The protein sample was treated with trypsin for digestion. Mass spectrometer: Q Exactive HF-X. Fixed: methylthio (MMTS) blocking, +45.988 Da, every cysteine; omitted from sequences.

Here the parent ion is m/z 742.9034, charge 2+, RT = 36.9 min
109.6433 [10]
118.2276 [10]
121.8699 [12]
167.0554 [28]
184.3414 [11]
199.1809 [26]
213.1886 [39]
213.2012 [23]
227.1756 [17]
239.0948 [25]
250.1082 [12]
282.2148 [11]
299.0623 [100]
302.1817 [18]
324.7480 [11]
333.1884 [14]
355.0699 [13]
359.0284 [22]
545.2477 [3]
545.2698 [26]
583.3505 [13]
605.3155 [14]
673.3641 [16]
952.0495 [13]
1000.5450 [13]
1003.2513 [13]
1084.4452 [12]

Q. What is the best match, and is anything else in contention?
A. IIEELDVKPDGTR
ID confidence: very strong

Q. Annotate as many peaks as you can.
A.
a2 199.1809
b2 227.1756
y3 333.1884
y5 545.2698
y6 673.3641
y9 1000.5450